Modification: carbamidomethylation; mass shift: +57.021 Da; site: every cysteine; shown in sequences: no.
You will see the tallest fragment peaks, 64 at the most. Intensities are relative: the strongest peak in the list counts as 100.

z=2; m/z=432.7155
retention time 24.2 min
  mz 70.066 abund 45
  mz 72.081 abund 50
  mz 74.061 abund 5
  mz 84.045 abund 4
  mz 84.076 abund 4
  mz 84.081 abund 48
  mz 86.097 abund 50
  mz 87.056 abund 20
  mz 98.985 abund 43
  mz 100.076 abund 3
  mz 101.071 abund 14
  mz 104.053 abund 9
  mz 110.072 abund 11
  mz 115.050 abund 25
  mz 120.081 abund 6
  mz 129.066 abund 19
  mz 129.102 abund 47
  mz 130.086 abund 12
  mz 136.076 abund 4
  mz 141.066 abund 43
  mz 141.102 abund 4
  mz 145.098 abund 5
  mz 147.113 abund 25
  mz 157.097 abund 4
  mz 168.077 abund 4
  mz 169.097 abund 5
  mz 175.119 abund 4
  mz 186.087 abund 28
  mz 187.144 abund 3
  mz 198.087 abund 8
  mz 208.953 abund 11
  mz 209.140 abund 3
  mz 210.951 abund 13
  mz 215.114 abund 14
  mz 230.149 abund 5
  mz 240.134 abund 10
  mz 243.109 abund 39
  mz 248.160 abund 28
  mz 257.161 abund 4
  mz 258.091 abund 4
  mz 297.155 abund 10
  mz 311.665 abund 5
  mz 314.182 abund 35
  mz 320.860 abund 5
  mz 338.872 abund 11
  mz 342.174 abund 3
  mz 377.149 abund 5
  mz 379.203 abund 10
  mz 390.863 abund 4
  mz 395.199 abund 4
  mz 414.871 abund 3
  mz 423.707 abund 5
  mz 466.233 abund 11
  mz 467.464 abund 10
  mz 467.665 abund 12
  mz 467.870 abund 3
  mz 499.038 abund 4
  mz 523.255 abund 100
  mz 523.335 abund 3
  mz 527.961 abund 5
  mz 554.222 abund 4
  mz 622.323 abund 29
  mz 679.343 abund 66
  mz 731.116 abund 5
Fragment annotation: 147.11 is y1+ +K; 248.16 is y2+ +T; 379.20 is y3+ +M; 466.23 is y4+ +S; 523.26 is y5+ +G; 622.32 is y6+ +V; 311.67 is y6++; 679.34 is y7+ +G; 115.05 is b2+ +GG; 186.09 is b3+ +A; 243.11 is b4+ +G; 342.17 is b5+ +V; 129.10 is y1-H2O+; 130.09 is y1-NH3+; 230.15 is y2-H2O+; 395.20 is y9-H2O++; 168.08 is b3-H2O+; 87.06 is a2+; 215.11 is a4+; 314.18 is a5+; 423.71 is prec-H2O++; 101.07 is int(GA-CO); 129.07 is int(GA); 157.10 is int(GV); 377.15 is int(GSMT); 72.08 is imm(V); 74.06 is imm(T); 84.08 is imm(K-NH3); 104.05 is imm(M)
Assignment: GGAGVGSMTK
Assignment confidence: very high
Molecular formula: C34H61N11O13S
Monoisotopic mass: 863.4171 Da
Mass error: -0.8 ppm
Intensity explained: 65%
Cleavages seen: 8 of 9
Protein match: Small ribosomal subunit protein eS19 (Rps19, Q9CZX8)
Organism: Mus musculus

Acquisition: Taxonomy: Mus musculus. Sample details: material: macrophages; treatment: interleukin-4; extract: K-ε-GG ubiquitin remnant peptide enrichment. Enzyme used for proteolysis: trypsin. Spectra from Q Exactive, fragmentation method HCD.